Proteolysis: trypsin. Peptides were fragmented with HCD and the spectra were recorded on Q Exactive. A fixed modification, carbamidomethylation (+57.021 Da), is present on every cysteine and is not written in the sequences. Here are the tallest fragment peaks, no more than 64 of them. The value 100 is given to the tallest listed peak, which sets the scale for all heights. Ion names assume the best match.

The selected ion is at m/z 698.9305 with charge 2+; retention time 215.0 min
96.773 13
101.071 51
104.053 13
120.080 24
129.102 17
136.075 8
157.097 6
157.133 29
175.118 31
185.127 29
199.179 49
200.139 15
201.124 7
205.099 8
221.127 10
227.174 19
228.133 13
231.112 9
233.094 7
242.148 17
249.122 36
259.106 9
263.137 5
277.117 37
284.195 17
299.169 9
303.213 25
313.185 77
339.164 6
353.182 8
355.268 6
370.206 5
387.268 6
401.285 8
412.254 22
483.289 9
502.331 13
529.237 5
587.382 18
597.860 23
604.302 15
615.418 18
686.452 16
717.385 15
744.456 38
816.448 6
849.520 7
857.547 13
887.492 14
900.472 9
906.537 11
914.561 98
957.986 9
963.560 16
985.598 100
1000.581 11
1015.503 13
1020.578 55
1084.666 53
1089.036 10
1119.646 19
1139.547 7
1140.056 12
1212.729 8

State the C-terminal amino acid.
R, that is, arginine.

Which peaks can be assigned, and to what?
175.118 is y1 +R; 401.285 is y3 +LI; 502.331 is y4 +T; 615.418 is y5 +I; 744.456 is y6 +E; 857.547 is y7 +L; 914.561 is y8 +G; 985.598 is y9 +A; 1084.666 is y10 +V; 1212.729 is y11 +Q; 185.127 is b2 +AL; 313.185 is b3 +Q; 412.254 is b4 +V; 483.289 is b5 +A; 597.860 is y11-H2O++; 157.133 is a2; 199.179 is int LI-CO; 200.139 is int QV-CO; 227.174 is int LI; 228.133 is int QV; 242.148 is int LQ; 299.169 is int QVA; 101.071 is Q immonium

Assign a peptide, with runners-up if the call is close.
ALQVAGLEITLIR (confident, 99%)

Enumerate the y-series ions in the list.
y1, y3, y4, y5, y6, y7, y8, y9, y10 and y11.

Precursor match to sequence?
Using the theoretical m/z of 698.9298, one obtains an error of +1.1 ppm.

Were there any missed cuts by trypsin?
Zero missed sites.